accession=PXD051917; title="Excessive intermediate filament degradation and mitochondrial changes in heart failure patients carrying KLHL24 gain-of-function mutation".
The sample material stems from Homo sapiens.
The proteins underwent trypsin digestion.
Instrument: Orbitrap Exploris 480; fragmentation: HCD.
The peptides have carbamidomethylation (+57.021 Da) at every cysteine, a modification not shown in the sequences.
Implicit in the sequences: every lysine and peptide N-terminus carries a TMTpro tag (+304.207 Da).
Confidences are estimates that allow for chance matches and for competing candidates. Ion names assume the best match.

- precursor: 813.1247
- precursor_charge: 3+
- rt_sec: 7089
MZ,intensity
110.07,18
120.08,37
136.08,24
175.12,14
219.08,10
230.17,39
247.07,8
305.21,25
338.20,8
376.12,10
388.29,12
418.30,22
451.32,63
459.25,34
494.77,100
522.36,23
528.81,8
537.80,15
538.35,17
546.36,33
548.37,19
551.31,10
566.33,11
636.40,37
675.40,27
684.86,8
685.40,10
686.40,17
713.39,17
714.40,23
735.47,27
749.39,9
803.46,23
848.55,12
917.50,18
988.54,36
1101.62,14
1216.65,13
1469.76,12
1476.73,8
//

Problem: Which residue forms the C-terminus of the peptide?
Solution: Lysine [K].

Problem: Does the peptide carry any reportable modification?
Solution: No, none.

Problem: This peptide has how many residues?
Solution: Number of residues: 16.

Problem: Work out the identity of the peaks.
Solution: 451.32: y1 +K | 522.36: y2 +A | 636.40: y3 +N | 735.47: y4 +V | 848.55: y5 +I | 418.30: b1 +L | 546.36: b2 +Q | 675.40: b3 +E | 803.46: b4 +Q | 917.50: b5 +N | 988.54: b6 +A | 1101.62: b7 +I | 1216.65: b8 +D | 1476.73: b10 +ME | 219.08: int. DM-CO | 247.07: int. DM | 376.12: int. DME | 305.21: whole tag

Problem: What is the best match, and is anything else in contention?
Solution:
1) LQEQNAIDMEIIVNAK 0.99

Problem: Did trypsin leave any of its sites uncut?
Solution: Count: 0.

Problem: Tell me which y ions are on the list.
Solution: y1, y2, y3, y4 and y5.

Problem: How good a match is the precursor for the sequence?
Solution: Referenced to the computed m/z of 813.1254, the error is -0.8 ppm.

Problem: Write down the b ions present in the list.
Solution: b1, b2, b3, b4, b5, b6, b7, b8 and b10.